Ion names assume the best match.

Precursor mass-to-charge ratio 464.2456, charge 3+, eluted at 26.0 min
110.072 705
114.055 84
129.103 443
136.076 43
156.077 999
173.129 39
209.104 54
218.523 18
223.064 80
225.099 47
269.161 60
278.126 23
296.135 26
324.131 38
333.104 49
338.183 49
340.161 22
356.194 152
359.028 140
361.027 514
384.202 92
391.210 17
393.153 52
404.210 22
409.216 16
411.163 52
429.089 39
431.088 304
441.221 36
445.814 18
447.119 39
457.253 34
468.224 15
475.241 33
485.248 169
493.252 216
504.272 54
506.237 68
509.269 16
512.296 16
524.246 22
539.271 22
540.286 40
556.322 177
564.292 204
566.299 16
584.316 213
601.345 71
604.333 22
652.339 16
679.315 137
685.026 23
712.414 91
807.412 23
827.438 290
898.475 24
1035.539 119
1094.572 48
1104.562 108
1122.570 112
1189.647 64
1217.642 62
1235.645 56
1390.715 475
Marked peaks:
156.077 y1+ +H
269.161 y2+ +I
356.194 y3+ +S
493.252 y4+ +H
564.292 y5+ +A
679.315 y6+ +D
340.161 y6++
807.412 y7+ +K
404.210 y7++
504.272 y9++ +TV
114.055 b1+ +(ac)-A
384.202 b3+ +NR
485.248 b4+ +T
584.316 b5+ +V
712.414 b6+ +K
827.438 b7+ +D
898.475 b8+ +A
1035.539 b9+ +H
1122.570 b10+ +S
1235.645 b11+ +I
338.183 y3-H2O+
475.241 y4-H2O+
468.224 b4-NH3+
566.299 b5-H2O+
441.221 b8-NH3++
509.269 b9-H2O++
1104.562 b10-H2O+
1217.642 b11-H2O+
457.253 a4+
556.322 a5+
1094.572 a10+
1390.715 parent+
209.104 internal AH
225.099 internal HS
278.126 internal AHS-H2O
296.135 internal AHS
324.131 internal DAH
411.163 internal DAHS
110.072 imm H
Interpretation: (ac)-ANRTVKDAHSIH - high
PTMs: acetylation on the N-terminus
Molecular formula: C58H95N21O19
Share of listed intensity explained: 70%
Cleavages seen: 10 of 11
Precursor neutral mass: 1389.715 Da

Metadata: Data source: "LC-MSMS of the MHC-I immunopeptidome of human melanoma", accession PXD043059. In terms of species, the sample is from Homo sapiens. Experimental condition: extract: MHC class I immunoprecipitated peptides. Sample preparation did not include digestion with a protease. The instrument was orbitrap.